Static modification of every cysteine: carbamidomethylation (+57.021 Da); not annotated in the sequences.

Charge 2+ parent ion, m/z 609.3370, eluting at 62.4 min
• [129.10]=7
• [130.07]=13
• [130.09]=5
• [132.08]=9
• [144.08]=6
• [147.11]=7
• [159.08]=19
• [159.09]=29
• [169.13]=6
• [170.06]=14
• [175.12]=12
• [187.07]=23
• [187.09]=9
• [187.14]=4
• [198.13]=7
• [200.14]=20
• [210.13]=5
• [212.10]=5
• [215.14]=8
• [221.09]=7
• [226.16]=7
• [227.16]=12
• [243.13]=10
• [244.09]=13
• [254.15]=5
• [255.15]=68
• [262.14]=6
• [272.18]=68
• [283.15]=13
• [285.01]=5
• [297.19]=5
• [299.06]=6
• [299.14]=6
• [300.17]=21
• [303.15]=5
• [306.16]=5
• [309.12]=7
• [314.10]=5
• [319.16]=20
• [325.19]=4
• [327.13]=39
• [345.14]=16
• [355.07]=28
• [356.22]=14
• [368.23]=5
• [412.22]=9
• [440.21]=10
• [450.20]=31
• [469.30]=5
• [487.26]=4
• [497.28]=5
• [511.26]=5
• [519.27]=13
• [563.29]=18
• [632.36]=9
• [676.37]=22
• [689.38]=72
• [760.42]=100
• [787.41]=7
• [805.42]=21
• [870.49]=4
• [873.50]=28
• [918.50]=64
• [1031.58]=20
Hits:
1. WLLELLMGDK - near certain
Calculated monoisotopic mass: 1216.6526 Da | Error: +5.6 ppm | Protein match: Type 2 lactosamine alpha-2,3-sialyltransferase (ST3GAL6, Q9Y274) | Position in protein: 196-205
Peak annotations:
- y1-H2O, 129.10
- y1-NH3, 130.09
- y1, 147.11
- imm(W), 159.09
- y2, 262.14
- a2, 272.18
- b2, 300.17
- y3, 319.16
- int LLE, 356.22
- y4, 450.20
- int LLEL, 469.30
- int ELLM, 487.26
- y5, 563.29
- y6, 676.37
- y7-H2O, 787.41
- y7, 805.42
- y8, 918.50
- y9, 1031.58

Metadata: The origin of the sample is Homo sapiens. enzyme=trypsin. Fragmentation method: HCD.